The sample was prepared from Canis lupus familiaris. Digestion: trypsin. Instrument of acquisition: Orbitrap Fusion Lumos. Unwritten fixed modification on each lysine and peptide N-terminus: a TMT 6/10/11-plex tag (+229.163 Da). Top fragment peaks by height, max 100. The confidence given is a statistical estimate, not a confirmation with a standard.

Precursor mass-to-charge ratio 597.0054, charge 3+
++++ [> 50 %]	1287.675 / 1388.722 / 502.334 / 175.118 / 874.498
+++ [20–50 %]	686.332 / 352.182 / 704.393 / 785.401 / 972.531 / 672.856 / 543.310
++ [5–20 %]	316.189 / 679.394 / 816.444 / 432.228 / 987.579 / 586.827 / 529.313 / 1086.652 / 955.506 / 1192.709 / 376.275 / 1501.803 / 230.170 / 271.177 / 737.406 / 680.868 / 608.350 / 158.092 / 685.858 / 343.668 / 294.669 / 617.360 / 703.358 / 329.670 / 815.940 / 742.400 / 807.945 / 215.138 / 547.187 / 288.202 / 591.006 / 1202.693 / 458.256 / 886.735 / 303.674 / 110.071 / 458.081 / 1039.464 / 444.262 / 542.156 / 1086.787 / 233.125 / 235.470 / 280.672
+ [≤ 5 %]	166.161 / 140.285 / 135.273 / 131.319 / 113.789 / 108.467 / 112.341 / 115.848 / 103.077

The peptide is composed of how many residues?
14 residues long.

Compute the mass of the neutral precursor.
The expression (m/z − 1.00728) × 3 evaluates to 1787.994 Da.

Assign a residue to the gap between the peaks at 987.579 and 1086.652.
The separation is 99.073, consistent with valine (V) at residue mass 99.068.

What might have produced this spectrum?
SDRDVLGISDTLIR - very strong

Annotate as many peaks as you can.
158.092 → y1-NH3
175.118 → y1
215.138 → int(TL)
230.170 → tag ion
271.177 → y2-NH3
288.202 → y2
294.669 → b3²⁺
343.668 → b4-NH3²⁺
352.182 → b4²⁺
432.228 → b2
458.256 → b6²⁺
502.334 → y4
543.310 → b8²⁺
586.827 → b9²⁺
591.006 → precursor-H2O³⁺
617.360 → y5
679.394 → y12²⁺
685.858 → b11-H2O²⁺
686.332 → b4-NH3
703.358 → b4
704.393 → y6
742.400 → b12-H2O²⁺
785.401 → b5-NH3
807.945 → b13²⁺
874.498 → y8
955.506 → b7-NH3
972.531 → b7
987.579 → y9
1086.652 → y10
1287.675 → b10
1388.722 → b11
1501.803 → b12

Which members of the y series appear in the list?
y1, y2, y4, y5, y6, y8, y9, y10 and y12.

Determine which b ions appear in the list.
b2, b3, b4, b6, b7, b8, b9, b10, b11, b12 and b13.